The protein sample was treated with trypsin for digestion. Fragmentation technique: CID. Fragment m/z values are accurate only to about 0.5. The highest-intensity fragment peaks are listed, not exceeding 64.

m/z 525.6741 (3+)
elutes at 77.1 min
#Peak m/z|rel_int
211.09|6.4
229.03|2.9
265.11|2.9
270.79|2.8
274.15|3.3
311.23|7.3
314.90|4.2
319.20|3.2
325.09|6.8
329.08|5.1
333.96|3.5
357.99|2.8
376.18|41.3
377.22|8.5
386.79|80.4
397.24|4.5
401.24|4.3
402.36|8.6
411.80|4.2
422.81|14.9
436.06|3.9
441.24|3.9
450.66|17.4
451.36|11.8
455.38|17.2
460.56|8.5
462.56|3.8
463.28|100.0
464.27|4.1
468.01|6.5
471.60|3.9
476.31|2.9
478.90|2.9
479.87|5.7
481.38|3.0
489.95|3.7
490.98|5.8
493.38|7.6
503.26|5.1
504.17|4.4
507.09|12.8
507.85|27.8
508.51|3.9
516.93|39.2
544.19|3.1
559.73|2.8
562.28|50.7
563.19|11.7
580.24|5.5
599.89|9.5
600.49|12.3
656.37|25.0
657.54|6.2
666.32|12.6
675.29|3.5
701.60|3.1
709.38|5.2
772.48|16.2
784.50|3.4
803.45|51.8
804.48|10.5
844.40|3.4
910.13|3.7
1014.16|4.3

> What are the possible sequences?
(+229.16)-LSIIFPLWK(+229.16)
P(correct): 99%

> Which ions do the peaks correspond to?
y1 at 376.18 | y1 M+1 at 377.22 | y4^2+ at 386.79 | b5^2+ at 402.36 | b6^2+ at 450.66 | y5^2+ at 460.56 | b7^2+ at 507.09 | y6^2+ at 516.93 | y2 at 562.28 | y2 M+1 at 563.19 | b8^2+ at 600.49 | b4 at 656.37 | b4 M+1 at 657.54 | y3 at 675.29 | y4 at 772.48 | b5 at 803.45 | b5 M+1 at 804.48

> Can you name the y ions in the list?
y1, y2, y3, y4, y5 and y6.

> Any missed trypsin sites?
No missed sites.

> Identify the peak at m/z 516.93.
What appears at m/z 516.93 is y6^2+, namely the last 6 residues (IFPLWK), charge 2+.

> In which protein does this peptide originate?
Phosphatidylinositol 4-phosphate 3-kinase C2 domain-containing subunit alpha (PIK3C2A, O00443), residues 1473 to 1481.